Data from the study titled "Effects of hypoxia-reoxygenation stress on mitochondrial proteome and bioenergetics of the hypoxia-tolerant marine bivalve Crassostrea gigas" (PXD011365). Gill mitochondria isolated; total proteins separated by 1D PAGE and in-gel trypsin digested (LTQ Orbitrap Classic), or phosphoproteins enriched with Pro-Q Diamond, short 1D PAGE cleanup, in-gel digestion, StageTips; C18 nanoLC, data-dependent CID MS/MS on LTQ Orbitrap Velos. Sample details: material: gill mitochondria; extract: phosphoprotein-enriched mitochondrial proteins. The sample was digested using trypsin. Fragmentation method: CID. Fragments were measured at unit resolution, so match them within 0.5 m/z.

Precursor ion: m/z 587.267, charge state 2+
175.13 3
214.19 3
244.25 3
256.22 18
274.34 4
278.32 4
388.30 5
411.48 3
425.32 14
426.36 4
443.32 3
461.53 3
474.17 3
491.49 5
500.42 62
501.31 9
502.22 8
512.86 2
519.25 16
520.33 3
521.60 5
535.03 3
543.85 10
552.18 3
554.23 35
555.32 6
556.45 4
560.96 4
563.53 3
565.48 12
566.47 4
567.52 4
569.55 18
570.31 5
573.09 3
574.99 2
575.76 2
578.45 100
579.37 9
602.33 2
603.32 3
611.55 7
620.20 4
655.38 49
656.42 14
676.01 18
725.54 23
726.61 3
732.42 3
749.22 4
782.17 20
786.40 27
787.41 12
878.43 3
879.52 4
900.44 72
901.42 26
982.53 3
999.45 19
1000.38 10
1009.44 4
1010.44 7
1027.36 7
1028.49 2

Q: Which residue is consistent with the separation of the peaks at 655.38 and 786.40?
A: Peak-to-peak difference 131.02; matches methionine (M), residue mass 131.04.

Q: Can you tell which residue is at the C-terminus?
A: K, lysine.

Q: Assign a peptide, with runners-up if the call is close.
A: SSVNMTEFMK (99%)

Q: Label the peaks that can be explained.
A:
y(2)	278.32
y(3)	425.32
y(4)	554.23
y(5)	655.38
y(6)	786.40
y(7)	900.44
y(8)	999.45
y(8)^2+	500.42
y(9)^2+	543.85
b(2)	175.13
b(4)	388.30
b(5)	519.25
y(8)-17	982.53
b(3)-18	256.22
b(6)-18	602.33
b(6)-17	603.32
b(7)-17	732.42
b(8)-18	878.43
b(9)-18	1009.44
b(9)-17	1010.44
precursor-18^2+	578.45
y(3) isotope	426.36
b(5) isotope	520.33
y(4) isotope	555.32
y(5) isotope	656.42
y(6) isotope	787.41
y(7) isotope	901.42
y(8) isotope	1000.38

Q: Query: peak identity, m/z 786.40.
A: That peak, m/z 786.40, is y(6): the last 6 residues (MTEFMK), charge 1+.

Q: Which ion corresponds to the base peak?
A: It is precursor-18^2+ at m/z 578.45: the whole peptide after loss of water.